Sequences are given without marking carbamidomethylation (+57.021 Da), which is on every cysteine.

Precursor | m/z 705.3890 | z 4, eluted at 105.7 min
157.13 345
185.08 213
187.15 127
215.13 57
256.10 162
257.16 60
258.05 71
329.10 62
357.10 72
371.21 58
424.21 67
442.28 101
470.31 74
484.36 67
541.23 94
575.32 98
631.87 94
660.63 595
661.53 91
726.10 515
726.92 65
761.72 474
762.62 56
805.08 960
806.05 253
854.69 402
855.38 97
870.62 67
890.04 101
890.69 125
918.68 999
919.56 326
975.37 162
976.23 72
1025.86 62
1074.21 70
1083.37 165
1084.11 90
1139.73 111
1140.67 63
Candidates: {"ALAADVLDTLGAVSAMGLTAIHIGRPER": "very strong"}
PTMs: none
Elemental formula: C122H208N36O38S
Precursor error: +3.5 ppm
Bonds covered: 16 of 27
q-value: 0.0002
Measured neutral mass: 2817.527 Da
Peak assignments:
157.13 345 a2
185.08 213 b2
187.15 127 ?
215.13 57 ?
256.10 162 b3
257.16 60 ?
258.05 71 ?
329.10 62 ?
357.10 72 ?
371.21 58 ?
424.21 67 b5-H2O
442.28 101 b5
470.31 74 ?
484.36 67 ?
541.23 94 b6
575.32 98 y10++
631.87 94 y11++
660.63 595 y12++
661.53 91 ?
726.10 515 y13++
726.92 65 ?
761.72 474 y14++
762.62 56 ?
805.08 960 y15++
806.05 253 ?
854.69 402 y16++
855.38 97 y25+++
870.62 67 b9
890.04 101 y17++
890.69 125 ?
918.68 999 y18++
919.56 326 ?
975.37 162 y19++
976.23 72 ?
1025.86 62 y20++
1074.21 70 y21-H2O++
1083.37 165 y21++
1084.11 90 ?
1139.73 111 y22++
1140.67 63 ?

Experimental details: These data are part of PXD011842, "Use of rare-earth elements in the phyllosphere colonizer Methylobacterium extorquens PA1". Species of origin: Methylorubrum extorquens PA1. The sample: strain: PA1; material: bacterial cells. The protease used was trypsin. Fragmentation by HCD; spectra measured on Orbitrap Fusion. Fragment m/z values are accurate only to about 0.5.